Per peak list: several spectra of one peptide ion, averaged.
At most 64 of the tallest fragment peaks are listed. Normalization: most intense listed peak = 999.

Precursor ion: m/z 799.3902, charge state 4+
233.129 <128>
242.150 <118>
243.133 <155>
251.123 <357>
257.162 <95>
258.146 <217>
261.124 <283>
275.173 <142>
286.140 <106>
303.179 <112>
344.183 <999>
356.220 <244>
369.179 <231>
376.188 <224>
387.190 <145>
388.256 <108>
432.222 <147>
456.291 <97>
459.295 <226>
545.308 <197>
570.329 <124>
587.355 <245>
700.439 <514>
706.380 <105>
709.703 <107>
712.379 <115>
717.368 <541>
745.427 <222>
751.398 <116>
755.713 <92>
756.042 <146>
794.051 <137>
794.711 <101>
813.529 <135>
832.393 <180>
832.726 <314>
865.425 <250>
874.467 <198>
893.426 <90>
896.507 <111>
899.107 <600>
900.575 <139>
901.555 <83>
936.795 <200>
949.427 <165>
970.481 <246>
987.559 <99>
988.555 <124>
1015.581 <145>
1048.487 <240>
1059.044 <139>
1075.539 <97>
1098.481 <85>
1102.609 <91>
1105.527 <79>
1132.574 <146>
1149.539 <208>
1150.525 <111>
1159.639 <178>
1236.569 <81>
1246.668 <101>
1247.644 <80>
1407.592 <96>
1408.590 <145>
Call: DGITITVDDDGPGVSPEDREQIFRPFYR (very likely, 90%)
Chemical formula: C140H212N38O48
Monoisotopic mass: 3193.5316 Da
Explained intensity: 30%
Backbone bonds with an ion: 10 of 27
Source protein: Sensor histidine kinase CpxA (cpxA, P0AE82)
Residues: 378-405
Stretches of unproven order: D1-I3, G11-D18, R19-P25, F26-R28
Annotated peaks: {"y23+++": 899.107, "y18+++": 717.368, "y21+++ 13C": 832.726, "y22+++": 865.425, "b4-H2O": 369.179, "a3": 258.146, "y24+++": 936.795, "y21+++": 832.393, "y3++": 243.133, "y19+++ 13C": 756.042, "b4": 387.190, "y20+++": 794.051, "b3": 286.140, "y10++": 706.380, "y18++": 1075.539, "y19+++": 755.713}

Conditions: Source species: Escherichia coli. MS2 fragmentation method: HCD.